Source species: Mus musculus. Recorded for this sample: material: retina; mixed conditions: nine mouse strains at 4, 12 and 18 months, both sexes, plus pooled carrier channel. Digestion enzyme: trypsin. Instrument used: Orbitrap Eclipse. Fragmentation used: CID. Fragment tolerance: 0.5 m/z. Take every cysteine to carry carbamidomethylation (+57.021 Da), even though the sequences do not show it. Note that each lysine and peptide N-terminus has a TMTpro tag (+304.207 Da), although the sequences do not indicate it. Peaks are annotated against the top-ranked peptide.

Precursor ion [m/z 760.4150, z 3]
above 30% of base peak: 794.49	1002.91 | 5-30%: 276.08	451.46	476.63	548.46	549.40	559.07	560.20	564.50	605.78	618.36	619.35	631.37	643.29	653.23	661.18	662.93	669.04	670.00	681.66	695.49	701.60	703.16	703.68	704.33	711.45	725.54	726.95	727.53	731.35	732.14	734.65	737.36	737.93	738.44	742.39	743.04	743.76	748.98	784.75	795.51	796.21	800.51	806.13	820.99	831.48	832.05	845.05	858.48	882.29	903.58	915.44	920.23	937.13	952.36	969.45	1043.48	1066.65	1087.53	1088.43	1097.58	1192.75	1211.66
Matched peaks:
276.08: y2
618.36: y5
631.37: b3
725.54: b11++
731.35: y6
794.49: b4
795.51: b4 M+1
831.48: b13++
882.29: b14++
937.13: b15-H2O++
1002.91: b16++
1066.65: b17++
1087.53: b7
1192.75: y11
Leading candidate: VQVYPPVGAM[Oxidation]SVLTQLQE
Posterior probability: 80%